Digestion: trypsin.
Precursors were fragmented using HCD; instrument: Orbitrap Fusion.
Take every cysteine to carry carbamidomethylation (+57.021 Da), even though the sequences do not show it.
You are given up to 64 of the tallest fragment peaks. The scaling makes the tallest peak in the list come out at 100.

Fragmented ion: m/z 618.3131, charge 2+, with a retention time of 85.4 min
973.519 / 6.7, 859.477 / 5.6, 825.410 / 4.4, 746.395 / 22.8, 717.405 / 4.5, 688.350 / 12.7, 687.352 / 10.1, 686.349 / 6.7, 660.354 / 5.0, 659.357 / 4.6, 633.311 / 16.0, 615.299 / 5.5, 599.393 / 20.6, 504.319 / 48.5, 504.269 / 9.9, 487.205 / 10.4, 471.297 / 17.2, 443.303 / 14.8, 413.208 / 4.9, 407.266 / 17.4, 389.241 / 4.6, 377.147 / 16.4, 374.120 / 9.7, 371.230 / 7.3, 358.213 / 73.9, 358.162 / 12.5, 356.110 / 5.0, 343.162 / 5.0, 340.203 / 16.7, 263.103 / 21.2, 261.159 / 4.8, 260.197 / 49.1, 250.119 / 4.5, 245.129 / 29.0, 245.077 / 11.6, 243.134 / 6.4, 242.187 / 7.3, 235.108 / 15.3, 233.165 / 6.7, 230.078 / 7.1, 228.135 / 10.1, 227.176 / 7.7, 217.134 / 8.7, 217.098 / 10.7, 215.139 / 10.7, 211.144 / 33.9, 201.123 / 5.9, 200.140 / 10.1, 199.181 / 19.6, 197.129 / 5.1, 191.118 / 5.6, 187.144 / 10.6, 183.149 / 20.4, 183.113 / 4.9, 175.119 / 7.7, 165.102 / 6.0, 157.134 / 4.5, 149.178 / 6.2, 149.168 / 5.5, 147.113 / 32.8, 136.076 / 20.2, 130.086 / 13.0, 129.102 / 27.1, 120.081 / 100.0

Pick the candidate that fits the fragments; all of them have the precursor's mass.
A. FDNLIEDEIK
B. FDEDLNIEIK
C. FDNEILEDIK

A, that is, FDNLIEDEIK. b and y ions matched in the spectrum: 10 for A, 5 for B and 7 for C.

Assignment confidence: 0.99
Peak annotations: 120.081 = Imm-F, 260.197 = y2, 147.113 = y1, 129.102 = y1-H2O, 746.395 = y6, 263.103 = b2, 377.147 = b3, 633.311 = y5, 235.108 = a2, 130.086 = y1-NH3, 358.162 = int(IED), 487.205 = int(IEDE), 504.269 = y4, 374.120 = int(EDE), 371.230 = y3-H2O, 242.187 = y2-H2O, 973.519 = y8, 859.477 = y7, 615.299 = y5-H2O, 343.162 = int(DNL), 356.110 = int(EDE-H2O), 389.241 = y3